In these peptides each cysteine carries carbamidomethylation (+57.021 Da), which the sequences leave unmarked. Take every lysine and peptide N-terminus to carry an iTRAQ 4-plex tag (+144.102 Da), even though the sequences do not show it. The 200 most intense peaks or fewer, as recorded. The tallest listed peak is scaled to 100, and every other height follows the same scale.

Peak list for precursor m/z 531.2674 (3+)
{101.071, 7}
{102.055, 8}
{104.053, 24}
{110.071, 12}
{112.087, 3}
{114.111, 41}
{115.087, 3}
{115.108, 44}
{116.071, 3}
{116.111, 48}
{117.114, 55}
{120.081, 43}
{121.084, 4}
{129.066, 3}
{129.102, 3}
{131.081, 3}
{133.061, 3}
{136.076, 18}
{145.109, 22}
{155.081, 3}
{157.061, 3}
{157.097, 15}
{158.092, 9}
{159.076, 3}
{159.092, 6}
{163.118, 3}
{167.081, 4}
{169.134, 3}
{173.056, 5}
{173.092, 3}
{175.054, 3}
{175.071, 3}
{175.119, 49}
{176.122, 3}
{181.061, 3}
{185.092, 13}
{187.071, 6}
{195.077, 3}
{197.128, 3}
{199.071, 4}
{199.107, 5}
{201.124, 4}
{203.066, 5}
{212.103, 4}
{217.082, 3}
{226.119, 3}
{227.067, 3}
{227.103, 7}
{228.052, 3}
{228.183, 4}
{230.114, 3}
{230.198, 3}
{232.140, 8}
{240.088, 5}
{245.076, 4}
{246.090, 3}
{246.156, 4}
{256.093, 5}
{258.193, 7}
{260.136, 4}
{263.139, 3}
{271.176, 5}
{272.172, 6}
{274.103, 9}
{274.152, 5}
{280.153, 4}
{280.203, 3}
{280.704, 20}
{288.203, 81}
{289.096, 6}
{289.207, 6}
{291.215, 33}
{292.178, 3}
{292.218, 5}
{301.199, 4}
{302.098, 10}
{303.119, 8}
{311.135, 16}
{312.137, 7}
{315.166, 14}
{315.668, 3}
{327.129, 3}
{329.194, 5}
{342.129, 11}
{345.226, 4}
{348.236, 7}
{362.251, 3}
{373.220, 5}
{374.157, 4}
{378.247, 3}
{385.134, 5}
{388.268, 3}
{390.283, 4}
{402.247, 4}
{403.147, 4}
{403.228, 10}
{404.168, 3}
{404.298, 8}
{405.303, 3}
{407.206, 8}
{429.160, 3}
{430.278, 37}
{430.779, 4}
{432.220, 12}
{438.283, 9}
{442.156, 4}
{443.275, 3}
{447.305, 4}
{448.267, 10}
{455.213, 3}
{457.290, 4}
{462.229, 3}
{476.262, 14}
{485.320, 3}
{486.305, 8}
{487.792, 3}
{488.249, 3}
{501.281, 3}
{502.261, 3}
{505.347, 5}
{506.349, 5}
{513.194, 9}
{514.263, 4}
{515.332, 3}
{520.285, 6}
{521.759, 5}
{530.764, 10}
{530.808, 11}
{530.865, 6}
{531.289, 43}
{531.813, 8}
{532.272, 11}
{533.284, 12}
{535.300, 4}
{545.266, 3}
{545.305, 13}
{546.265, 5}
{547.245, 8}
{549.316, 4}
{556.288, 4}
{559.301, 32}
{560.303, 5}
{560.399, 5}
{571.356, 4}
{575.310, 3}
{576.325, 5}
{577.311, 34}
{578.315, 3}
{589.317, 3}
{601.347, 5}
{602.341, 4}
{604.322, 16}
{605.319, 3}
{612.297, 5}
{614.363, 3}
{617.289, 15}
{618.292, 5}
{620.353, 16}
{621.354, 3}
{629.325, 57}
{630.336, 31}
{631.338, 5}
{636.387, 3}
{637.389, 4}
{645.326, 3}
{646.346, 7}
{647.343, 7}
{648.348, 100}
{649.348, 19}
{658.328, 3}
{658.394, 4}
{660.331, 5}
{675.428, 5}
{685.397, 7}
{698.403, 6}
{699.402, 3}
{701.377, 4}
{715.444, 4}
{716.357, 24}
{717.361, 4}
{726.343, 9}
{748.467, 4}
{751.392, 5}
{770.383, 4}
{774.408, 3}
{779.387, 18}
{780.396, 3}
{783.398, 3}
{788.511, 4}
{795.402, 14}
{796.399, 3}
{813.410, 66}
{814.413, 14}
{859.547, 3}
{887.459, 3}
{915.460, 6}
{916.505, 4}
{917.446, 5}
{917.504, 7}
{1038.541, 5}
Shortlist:
1. PSFTAMPSPEDLR [very strong, 98%]
Molecular formula: C67[13C]3H110N17[15N]O22S
Calculated monoisotopic mass: 1590.7834 Da
Intensity explained: 56%
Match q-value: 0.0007
Organism: Mus musculus
Neutral mass: 1590.780 Da
Explained peaks: 175.12 is y_1+; 288.20 is y_2+; 403.23 is y_3+; 629.33 is y_5+; 315.17 is y_5++; 716.36 is y_6+; 813.41 is y_7+; 407.21 is y_7++; 329.19 is b_2+; 476.26 is b_3+; 577.31 is b_4+; 648.35 is b_5+; 779.39 is b_6+; 158.09 is y_1-NH3+; 271.18 is y_2-NH3+; 514.26 is y_4-H2O+; 612.30 is y_5-NH3+; 795.40 is y_7-H2O+; 559.30 is b_4-H2O+; 630.34 is b_5-H2O+; 301.20 is a_2+; 448.27 is a_3+; 549.32 is a_4+; 620.35 is a_5+; 751.39 is a_6+; 796.40 is p++; 155.08 is internal TA-H2O; 157.10 is internal PS-CO; 167.08 is internal PS-H2O; 173.09 is internal TA; 185.09 is internal PS; 199.11 is internal PE-CO; 217.08 is internal ED-CO; 227.07 is internal ED-H2O; 227.10 is internal PE; 245.08 is internal ED; 342.13 is internal PED; 429.16 is internal SPED; 455.21 is internal PEDL; 102.06 is imm E; 104.05 is imm M; 112.09 is imm R-NH3; 120.08 is imm F; 145.11 is tag ion; 114.11 is tag reporter; 115.11 is tag reporter; 116.11 is tag reporter; 117.11 is tag reporter; 121.08 is imm F 13C; 176.12 is y_1+ 13C; 289.21 is y_2+ 13C; 315.67 is y_5++ 13C; 560.30 is b_4-H2O+ 13C; 578.32 is b_4+ 13C; 621.35 is a_5+ 13C; 631.34 is b_5-H2O+ 13C; 649.35 is b_5+ 13C; 717.36 is y_6+ 13C; 780.40 is b_6+ 13C; 814.41 is y_7+ 13C

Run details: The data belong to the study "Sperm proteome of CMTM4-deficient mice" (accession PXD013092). Material from Mus musculus was analysed. Sample conditions: material: sperm; itraq mix: Cmtm4 knockout and wild type. Protease used: trypsin. These spectra were measured on Q Exactive.